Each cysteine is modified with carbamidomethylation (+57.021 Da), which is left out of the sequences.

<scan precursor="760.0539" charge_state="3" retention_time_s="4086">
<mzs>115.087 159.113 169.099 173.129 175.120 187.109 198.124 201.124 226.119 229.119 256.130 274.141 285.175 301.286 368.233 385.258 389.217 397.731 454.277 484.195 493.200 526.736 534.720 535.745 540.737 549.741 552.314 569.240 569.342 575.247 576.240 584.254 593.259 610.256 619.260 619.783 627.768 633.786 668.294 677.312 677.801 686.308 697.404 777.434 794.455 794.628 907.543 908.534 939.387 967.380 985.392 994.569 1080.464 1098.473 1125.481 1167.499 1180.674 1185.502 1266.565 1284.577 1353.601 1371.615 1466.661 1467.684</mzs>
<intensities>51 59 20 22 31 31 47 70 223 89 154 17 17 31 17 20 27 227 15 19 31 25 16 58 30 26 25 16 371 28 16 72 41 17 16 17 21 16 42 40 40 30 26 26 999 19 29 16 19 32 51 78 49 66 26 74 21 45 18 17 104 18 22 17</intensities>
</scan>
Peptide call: VETSDHDNSLSVSIPQPSPLR (near certain, 99%)
Modifications: none
Elemental formula: C96H156N28O36
Monoisotopic mass: 2277.1237 Da
Precursor error: +7.1 ppm
Bonds covered: 11 of 20
Protein: Aggrecan core protein (ACAN, P16112)
Organism: Homo sapiens
Residues the ladder does not order: V1-E2, T3-S9, P17-S18, P19-L20
Fragment ions: 794.455 = y7, 569.342 = y5, 397.731 = y7^2, 226.119 = internal PQ, 256.130 = internal SVS-H2O, 1353.601 = b13-H2O, 229.119 = b2, 994.569 = y9, 1167.499 = b11-H2O, 584.254 = b11-H2O^2, 201.124 = a2, 1098.473 = b10, 159.113 = internal SV-CO, 985.392 = b9, 1080.464 = b10-H2O, 198.124 = internal PQ-CO, 1185.502 = b11, 593.259 = b11^2, 677.801 = b13-NH3^2, 677.312 = b13-H2O^2, 967.380 = b9-H2O, 175.120 = y1, 493.200 = b9^2, 187.109 = internal SV, 540.737 = b10-H2O^2, 686.308 = b13^2, 907.543 = y8, 389.217 = y7-NH3^2, 697.404 = y6, 777.434 = y7-NH3, 549.741 = b10^2, 552.314 = y5-NH3, 1180.674 = y11, 385.258 = y3, 169.099 = internal SV-H2O, 484.195 = b9-H2O^2, 1371.615 = b13, 1266.565 = b12-H2O, 368.233 = y3-NH3, 285.175 = y5^2, 274.141 = internal SVS, 1284.577 = b12, 1467.684 = b14-NH3, 633.786 = b12-H2O^2, 454.277 = y8^2

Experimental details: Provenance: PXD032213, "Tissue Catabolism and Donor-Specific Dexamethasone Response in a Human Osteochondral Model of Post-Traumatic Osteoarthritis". The sample comes from Homo sapiens. Digested with trypsin. Instrument: Q Exactive HF-X, HCD.